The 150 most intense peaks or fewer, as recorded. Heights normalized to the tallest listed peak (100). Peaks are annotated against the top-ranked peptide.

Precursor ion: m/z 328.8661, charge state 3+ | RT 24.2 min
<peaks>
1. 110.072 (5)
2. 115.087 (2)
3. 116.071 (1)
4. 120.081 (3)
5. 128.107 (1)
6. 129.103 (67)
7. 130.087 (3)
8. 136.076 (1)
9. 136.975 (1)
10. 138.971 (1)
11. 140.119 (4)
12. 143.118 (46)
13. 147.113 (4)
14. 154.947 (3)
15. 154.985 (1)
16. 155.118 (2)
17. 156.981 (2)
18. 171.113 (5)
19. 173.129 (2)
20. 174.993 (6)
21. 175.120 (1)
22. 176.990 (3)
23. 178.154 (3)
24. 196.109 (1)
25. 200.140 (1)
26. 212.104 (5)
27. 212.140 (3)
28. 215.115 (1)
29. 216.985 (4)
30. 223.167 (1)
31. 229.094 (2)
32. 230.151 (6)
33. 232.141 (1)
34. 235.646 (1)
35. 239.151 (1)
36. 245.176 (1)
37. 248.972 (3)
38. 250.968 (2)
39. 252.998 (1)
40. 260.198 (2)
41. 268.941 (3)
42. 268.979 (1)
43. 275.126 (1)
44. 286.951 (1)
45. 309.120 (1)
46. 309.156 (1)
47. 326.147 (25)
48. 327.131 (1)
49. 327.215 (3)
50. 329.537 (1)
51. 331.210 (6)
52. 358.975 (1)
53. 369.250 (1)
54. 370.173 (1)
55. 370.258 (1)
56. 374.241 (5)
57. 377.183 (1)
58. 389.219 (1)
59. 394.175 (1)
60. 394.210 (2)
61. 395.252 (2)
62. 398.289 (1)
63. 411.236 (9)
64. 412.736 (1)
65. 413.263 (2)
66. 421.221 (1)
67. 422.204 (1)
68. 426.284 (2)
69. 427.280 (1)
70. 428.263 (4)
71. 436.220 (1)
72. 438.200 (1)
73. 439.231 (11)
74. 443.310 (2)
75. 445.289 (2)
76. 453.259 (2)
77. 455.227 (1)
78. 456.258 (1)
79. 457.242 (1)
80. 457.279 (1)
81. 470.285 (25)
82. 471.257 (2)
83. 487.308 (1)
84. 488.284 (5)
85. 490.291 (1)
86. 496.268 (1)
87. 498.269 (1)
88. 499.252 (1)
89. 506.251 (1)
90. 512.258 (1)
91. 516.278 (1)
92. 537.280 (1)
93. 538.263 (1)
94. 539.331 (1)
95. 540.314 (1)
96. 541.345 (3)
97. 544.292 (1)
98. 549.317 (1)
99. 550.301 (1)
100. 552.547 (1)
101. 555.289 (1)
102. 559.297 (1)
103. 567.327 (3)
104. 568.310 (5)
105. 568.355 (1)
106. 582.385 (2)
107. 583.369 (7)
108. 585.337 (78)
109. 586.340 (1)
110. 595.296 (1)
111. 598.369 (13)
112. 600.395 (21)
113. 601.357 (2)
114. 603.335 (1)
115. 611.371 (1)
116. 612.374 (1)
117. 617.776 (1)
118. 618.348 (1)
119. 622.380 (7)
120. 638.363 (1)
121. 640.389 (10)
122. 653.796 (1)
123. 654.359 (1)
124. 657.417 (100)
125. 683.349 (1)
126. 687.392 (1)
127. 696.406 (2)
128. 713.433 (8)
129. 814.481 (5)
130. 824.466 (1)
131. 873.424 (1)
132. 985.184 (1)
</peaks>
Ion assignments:
147.11 → y1+ +K
260.20 → y2+ +I
374.24 → y3+ +N
488.28 → y4+ +N
585.34 → y5+ +P
713.43 → y6+ +K
814.48 → y7+ +T
457.28 → y8++ +V
171.11 → b2+ +AV
129.10 → y1-H2O+
130.09 → y1-NH3+
471.26 → y4-NH3+
568.31 → y5-NH3+
696.41 → y6-NH3+
143.12 → a2+
326.15 → int. PNN
439.23 → int. PNNI
586.34 → y5+ iso1
First choice: AVTKPNNIK (almost certain)
PTMs: none
Calculated mass: 983.5764 Da
Mass error: +0.1 ppm
Matched intensity: 44%
Bonds covered: 8 of 8
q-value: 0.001
Protein match: DNA polymerase alpha catalytic subunit (POLA1, P09884)
Residues: 127-135
Precursor neutral mass: 983.576 Da

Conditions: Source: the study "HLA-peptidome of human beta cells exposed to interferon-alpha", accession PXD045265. The origin of the sample is Homo sapiens. Sample conditions: strain: ECN90 beta-cell line; material: pancreatic beta cells; treatment: interferon-alpha; fraction: odd HPLC fractions pool. The samples were not digested with a protease. Spectrometer: Q Exactive HF.